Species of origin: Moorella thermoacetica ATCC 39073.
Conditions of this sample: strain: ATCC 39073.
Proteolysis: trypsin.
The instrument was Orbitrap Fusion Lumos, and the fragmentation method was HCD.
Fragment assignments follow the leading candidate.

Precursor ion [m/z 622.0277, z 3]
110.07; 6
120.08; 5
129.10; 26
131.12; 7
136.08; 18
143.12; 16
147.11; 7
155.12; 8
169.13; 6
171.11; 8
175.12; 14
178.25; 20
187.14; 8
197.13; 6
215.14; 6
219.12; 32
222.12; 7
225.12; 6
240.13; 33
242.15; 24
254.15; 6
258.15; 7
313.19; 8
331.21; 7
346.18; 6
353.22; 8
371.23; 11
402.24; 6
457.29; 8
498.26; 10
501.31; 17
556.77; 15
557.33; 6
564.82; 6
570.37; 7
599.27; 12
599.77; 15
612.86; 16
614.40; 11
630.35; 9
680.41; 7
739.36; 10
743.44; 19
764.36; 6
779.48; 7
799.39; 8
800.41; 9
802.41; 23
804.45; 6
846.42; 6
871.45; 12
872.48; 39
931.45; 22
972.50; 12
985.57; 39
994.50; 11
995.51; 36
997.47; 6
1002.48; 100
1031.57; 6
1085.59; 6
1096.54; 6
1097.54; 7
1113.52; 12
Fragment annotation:
175.12,y1
457.29,y4
570.37,y5
800.41,y7
871.45,y8
972.50,y9
1085.59,y10
804.45,y16^2
680.41,b7
779.48,b8
240.13,b2-17
120.08,b2-18^2
Hits:
* KQPGVVAVLTADDIPGKR (confidence 0.90)
PTMs: none | Molecular formula: C82H142N24O25 | Calculated mass: 1863.0578 Da | Precursor mass error: +1.9 ppm | Matched intensity: 14% | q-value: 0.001 | Precursor neutral mass: 1863.061 Da | Order not shown by the fragments: K1-Q2, P3-A7, P15-K17
Looks chimeric with: EKIEELVLNR (2+, m/z 621.86): b2 258.15, b3 371.23, y3 402.24, y4 501.31, y5 614.40, y6 743.44, y7 872.48, y8 985.57